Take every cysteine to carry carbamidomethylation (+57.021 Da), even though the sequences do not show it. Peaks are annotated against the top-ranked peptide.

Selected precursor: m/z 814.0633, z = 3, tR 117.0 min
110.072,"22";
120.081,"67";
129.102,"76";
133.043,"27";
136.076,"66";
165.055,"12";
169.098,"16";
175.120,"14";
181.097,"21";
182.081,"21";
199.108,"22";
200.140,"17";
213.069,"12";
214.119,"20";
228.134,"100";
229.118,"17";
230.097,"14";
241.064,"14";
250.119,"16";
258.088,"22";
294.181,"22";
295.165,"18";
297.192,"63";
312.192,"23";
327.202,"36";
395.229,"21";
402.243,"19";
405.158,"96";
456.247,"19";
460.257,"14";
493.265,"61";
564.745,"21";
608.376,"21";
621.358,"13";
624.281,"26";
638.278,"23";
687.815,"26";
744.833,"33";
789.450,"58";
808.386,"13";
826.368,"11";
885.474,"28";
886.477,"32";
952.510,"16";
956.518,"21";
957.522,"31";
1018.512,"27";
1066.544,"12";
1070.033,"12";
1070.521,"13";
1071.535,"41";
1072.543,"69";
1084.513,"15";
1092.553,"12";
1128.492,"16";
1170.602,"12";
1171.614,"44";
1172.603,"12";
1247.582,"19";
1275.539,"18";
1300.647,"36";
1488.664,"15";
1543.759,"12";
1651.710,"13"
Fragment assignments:
| m/z | ion |
|---|---|
| 182.081 | y1 +Y |
| 295.165 | y2 +L |
| 493.265 | y4 +PT |
| 621.358 | y5 +K |
| 789.450 | y7 +PA |
| 395.229 | y7^2 |
| 952.510 | y8 +Y |
| 1066.544 | y9 +N |
| 1018.512 | y18^2 |
| 258.088 | b2 +CP |
| 405.158 | b3 +F |
| 1128.492 | b10 |
| 564.745 | b10^2 |
| 1275.539 | b11 +F |
| 638.278 | b11^2 |
| 687.815 | b12^2 +V |
| 1488.664 | b13 +N |
| 744.833 | b13^2 |
| 1651.710 | b14 +Y |
| 826.368 | b14^2 |
| 133.043 | a1 |
| 230.097 | a2 |
| 808.386 | p-17^3 |
| 169.098 | internal PA |
| 181.097 | internal PT-18 |
| 199.108 | internal PT |
| 200.140 | internal AK |
| 214.119 | internal VN |
| 294.181 | internal PTL-18 |
| 297.192 | internal PAK |
| 312.192 | internal PTL |
| 327.202 | internal KPT |
| 460.257 | internal YPAK |
| 608.376 | internal PAKPTL |
| 120.081 | F immonium |
| 136.076 | Y immonium |
Proposed sequence: CPFPSRPDNGFVNYPAKPTLY
Match confidence: 99%
Mods: only the fixed ones
Monoisotopic mass: 2439.1682 Da
Precursor error: -0.0 ppm
Intensity explained: 57%
Cleavages seen: 11 of 20
From protein: Beta-2-glycoprotein 1 (APOH, P02749)
Position in protein: 205-225
Taxon: Homo sapiens
Observed mass: 2439.168 Da
Order not shown by the fragments: C1-P2, P4-G10, P15-A16, P18-T19

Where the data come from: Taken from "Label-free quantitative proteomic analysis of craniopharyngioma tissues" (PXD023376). Sample from Homo sapiens. Recorded for this sample: material: tumor tissue; clinical group: adamantinomatous craniopharyngioma. Peptides were produced with trypsin as the protease. Acquisition details: instrument Q Exactive Plus, fragmentation HCD.